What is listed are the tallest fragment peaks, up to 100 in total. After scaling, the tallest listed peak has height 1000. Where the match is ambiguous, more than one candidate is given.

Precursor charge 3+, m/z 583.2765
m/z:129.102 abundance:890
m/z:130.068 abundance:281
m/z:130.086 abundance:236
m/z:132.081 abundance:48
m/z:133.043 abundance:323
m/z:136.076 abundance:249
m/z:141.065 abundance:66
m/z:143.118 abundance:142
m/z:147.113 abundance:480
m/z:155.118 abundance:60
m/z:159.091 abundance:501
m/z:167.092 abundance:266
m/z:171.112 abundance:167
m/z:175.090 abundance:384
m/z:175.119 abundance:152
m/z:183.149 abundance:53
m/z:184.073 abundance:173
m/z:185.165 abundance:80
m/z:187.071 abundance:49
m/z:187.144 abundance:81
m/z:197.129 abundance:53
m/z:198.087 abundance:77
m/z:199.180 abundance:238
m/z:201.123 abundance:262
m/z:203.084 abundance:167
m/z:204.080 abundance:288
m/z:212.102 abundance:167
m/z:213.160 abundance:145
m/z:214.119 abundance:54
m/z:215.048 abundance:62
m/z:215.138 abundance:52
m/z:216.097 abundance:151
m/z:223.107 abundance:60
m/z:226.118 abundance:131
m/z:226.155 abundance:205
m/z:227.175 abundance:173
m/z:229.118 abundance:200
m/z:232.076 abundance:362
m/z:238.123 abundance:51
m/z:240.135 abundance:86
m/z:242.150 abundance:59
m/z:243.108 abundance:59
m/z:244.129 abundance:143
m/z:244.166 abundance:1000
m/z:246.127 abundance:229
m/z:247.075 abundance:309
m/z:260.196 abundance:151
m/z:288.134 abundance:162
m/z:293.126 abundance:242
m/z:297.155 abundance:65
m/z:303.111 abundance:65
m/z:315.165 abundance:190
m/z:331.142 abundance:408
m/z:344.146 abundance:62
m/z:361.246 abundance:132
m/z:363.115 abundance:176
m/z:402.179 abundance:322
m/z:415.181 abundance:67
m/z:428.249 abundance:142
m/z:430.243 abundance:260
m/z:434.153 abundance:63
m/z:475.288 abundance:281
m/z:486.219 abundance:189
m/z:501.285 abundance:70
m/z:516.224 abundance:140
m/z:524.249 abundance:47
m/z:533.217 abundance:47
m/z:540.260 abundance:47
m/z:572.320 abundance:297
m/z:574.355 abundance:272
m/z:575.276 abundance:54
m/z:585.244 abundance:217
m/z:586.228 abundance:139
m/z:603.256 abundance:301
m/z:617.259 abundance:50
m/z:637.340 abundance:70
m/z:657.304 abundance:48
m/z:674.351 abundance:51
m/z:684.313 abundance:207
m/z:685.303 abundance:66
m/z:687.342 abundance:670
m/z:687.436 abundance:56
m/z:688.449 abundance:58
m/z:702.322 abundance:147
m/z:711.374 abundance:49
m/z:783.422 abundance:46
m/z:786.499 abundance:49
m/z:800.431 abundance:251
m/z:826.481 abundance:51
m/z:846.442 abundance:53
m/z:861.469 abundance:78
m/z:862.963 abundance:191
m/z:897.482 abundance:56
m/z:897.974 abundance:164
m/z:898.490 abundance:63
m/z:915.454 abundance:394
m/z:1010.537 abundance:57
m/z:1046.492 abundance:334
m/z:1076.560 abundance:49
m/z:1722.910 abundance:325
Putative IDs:
#1 C(+57.02)LQNSVMDIDAAWPK: 0.99
Modified residues: carbamidomethylation on C1
Share of listed intensity explained: 44%
Order not fixed by the main ion series: C1-Q3
Annotation: 147.113 = y1, 244.166 = y2, 430.243 = y3, 501.285 = y4, 572.320 = y5, 687.342 = y6, 800.431 = y7, 915.454 = y8, 1046.492 = y9, 402.179 = b3, 516.224 = b4, 603.256 = b5, 702.322 = b6, 129.102 = y1-H2O, 130.086 = y1-NH3, 226.155 = y2-H2O, 585.244 = b5-H2O, 586.228 = b5-NH3, 684.313 = b6-H2O, 685.303 = b6-NH3, 133.043 = a1, 246.127 = a2, 344.146 = int(DID), 415.181 = int(DIDA), 159.091 = W immonium

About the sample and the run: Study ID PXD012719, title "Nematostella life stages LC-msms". The sample material stems from Nematostella vectensis. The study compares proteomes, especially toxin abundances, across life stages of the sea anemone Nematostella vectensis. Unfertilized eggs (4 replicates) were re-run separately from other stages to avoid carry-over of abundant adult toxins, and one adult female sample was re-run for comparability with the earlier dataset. Digest: trypsin. For these measurements the instrument was Q Exactive. Processing: isotope clusters collapsed and converted to charge 1; other peaks left as measured.